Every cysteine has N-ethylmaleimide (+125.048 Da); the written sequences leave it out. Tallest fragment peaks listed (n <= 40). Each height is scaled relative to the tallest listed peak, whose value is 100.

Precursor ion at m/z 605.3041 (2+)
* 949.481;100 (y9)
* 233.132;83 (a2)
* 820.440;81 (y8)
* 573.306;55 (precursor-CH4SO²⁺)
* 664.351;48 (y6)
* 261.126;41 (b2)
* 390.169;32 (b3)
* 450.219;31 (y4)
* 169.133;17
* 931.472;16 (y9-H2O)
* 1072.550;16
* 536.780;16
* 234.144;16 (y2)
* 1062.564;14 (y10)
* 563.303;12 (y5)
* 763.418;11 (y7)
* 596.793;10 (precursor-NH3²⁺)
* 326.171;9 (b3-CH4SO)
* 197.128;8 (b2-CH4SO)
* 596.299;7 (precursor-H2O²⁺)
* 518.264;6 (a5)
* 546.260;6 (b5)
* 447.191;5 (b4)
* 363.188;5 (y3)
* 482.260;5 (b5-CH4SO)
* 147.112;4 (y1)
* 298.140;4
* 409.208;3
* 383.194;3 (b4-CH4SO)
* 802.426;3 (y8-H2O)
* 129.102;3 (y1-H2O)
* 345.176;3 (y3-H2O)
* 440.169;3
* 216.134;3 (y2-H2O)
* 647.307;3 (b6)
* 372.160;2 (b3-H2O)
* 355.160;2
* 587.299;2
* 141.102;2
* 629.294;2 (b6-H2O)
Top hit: M(ox)LEGVTISESK
Match confidence: 99%
Elemental formula: C50H88N12O20S
Calculated mass: 1208.5959 Da
Bonds covered: 10 of 10
Precursor neutral mass: 1208.594 Da
Residues the ladder does not order: none

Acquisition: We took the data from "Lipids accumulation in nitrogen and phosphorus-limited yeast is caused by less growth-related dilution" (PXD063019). Species listed for the study: Yarrowia lipolytica and Rhodotorula toruloides. Experimental condition: strain: IFO0880; material: cells; method: label-free data-dependent acquisition, Orbitrap Fusion Lumos. The peptides result from digestion with trypsin. Spectra were acquired by HCD fragmentation.